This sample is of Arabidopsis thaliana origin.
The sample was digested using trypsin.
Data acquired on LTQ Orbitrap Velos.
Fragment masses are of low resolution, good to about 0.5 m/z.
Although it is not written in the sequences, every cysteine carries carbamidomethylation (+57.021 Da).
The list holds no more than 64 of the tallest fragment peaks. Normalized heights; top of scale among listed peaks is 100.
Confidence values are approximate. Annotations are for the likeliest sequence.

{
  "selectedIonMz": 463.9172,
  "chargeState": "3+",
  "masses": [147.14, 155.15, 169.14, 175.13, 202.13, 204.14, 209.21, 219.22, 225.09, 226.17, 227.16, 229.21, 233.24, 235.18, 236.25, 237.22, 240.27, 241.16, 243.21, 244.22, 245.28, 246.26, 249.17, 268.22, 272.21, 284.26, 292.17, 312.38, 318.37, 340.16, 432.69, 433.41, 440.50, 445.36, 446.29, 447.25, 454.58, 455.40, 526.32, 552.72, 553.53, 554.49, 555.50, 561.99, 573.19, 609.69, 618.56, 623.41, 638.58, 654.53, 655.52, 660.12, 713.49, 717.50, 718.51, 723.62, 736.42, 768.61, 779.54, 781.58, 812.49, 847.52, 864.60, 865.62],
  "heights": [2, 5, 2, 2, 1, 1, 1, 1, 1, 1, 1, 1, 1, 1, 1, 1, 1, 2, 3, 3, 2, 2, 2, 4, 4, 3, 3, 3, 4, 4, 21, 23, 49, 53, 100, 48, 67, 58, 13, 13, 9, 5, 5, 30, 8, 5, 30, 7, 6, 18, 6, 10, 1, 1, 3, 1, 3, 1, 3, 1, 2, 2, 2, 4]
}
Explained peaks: 155.15: b2; 268.22: b3; 284.26: y2; 312.38: b6^2; 432.69: y7^2; 526.32: b5; 561.99: y9^2; 618.56: y10^2; 623.41: b6; 654.53: y5; 655.52: y5 iso1; 718.51: b7-18; 736.42: b7; 864.60: y7; 865.62: b8
Proposed sequence: (+26.02)-AGLEEPLEQIHK - 0.75 / other - 0.25